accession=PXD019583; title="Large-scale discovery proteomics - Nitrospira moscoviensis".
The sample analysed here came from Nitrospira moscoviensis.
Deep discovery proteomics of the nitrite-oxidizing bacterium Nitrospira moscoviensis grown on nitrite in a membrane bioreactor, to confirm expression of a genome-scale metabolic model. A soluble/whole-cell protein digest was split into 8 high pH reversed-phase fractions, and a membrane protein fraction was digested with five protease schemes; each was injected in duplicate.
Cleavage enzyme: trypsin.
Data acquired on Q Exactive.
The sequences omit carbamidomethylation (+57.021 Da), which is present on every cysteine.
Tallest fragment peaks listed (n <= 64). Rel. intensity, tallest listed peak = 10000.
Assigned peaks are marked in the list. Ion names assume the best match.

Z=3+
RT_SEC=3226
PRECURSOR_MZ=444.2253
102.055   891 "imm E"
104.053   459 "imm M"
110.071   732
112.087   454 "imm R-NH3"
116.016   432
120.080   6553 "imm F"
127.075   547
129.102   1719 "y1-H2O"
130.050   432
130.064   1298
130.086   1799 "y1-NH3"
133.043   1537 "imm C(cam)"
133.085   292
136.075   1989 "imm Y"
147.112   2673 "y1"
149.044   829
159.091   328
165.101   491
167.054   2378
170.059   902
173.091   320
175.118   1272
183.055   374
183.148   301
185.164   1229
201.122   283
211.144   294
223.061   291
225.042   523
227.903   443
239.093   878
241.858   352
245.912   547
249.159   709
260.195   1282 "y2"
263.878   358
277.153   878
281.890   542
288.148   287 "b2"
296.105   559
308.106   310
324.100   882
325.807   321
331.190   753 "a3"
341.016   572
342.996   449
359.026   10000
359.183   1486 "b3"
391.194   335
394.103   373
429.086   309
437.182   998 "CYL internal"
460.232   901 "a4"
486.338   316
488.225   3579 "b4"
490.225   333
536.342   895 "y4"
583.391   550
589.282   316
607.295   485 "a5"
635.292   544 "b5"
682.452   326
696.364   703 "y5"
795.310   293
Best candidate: RMAEFCYLIK
P(correct): 99%
Other candidates: nothing close
Modifications: only the fixed ones; Molecular formula: C60H95N15O15S2; Theoretical neutral mass: 1329.6573 Da; Matched intensity: 47%; Cleavages seen: 7 of 9; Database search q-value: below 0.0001; Measured neutral mass: 1329.654 Da